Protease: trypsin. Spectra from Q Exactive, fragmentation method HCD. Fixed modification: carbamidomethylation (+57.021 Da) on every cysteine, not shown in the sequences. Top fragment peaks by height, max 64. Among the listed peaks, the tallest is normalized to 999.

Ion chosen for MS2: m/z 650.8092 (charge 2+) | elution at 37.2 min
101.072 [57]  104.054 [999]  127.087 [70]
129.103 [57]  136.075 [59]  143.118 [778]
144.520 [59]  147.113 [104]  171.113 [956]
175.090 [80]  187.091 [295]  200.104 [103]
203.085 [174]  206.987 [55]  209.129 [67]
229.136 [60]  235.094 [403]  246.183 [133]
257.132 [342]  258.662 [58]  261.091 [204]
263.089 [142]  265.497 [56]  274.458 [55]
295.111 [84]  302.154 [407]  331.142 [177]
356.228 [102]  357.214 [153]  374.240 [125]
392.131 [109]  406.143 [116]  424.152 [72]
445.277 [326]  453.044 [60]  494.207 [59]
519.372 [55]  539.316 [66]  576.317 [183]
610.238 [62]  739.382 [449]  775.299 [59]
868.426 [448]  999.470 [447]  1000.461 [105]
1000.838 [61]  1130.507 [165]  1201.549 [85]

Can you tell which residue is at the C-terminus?
Lysine, K.

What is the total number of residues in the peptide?
Its length is 11 residues.

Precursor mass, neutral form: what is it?
By the relation M = (m/z − 1.00728) × 2, M is 1299.604 Da.

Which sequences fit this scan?
1. VAMMEYMAQVK 0.99

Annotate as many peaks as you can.
101.07 Q immonium; 104.05 M immonium; 129.10 y1-H2O; 136.08 Y immonium; 143.12 a2; 147.11 y1; 171.11 b2; 175.09 int AM-CO; 200.10 int AQ; 203.09 int AM; 235.09 int MM-CO; 246.18 y2; 261.09 int ME; 263.09 int MM; 295.11 int YM; 302.15 b3; 331.14 int MAQ; 356.23 y3-H2O; 357.21 y3-NH3; 374.24 y3; 392.13 int MME; 406.14 int MEY-H2O; 424.15 int MEY; 445.28 y4; 494.21 int YMAQ; 576.32 y5; 739.38 y6; 868.43 y7; 999.47 y8; 1130.51 y9; 1201.55 y10

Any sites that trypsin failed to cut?
There are none.

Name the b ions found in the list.
b2 and b3.